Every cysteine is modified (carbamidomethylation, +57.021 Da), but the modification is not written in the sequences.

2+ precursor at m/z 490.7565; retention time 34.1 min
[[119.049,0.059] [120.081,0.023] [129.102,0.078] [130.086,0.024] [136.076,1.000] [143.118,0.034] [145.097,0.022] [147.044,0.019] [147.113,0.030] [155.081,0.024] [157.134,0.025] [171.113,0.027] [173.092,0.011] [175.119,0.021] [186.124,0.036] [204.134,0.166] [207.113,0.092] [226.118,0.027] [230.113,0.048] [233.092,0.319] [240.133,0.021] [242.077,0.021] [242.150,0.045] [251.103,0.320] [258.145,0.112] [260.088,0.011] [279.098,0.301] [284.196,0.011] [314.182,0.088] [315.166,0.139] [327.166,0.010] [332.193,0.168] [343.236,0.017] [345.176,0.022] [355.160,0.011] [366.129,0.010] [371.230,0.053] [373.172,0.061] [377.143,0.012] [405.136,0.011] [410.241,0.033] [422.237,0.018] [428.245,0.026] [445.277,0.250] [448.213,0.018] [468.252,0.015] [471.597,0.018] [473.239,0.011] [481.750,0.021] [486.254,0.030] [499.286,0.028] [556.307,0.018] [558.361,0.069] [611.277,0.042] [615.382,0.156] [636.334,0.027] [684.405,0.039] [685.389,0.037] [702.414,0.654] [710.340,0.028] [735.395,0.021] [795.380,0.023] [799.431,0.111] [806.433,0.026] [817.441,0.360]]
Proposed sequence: YDSGLLQGK
Estimated confidence: 0.99
Modified residues: none; Theoretical neutral mass: 979.4975 Da; Precursor mass error: +1.0 ppm; Explained intensity: 80%; Source protein: Ribosyldihydronicotinamide dehydrogenase [quinone] (NQO2, P16083); Location: 133-141; Order not shown by the fragments: none
Fragment assignments:
- 136.076: Y immonium
- 702.414: y7
- 817.441: y8
- 251.103: a2
- 279.098: b2
- 445.277: y4
- 332.193: y3
- 204.134: y2
- 615.382: y6
- 315.166: y3-NH3
- 258.145: SGL internal
- 799.431: y8-H2O
- 314.182: y3-H2O
- 129.102: y1-H2O
- 558.361: y5
- 373.172: DSGL internal
- 371.230: SGLL internal
- 242.150: LQ internal
- 684.405: y7-H2O
- 685.389: y7-NH3
- 186.124: y2-H2O
- 143.118: GL-CO internal
- 147.113: y1
- 171.113: GL internal
- 130.086: y1-NH3
- 481.750: p-H2O(2+)
- 240.133: SGL-H2O internal
- 242.077: DSG-H2O internal
- 405.136: b4-H2O
- 284.196: GLL internal
- 260.088: DSG internal
- 366.129: b3

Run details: Sample species: Homo sapiens. Fragmentation mode: HCD.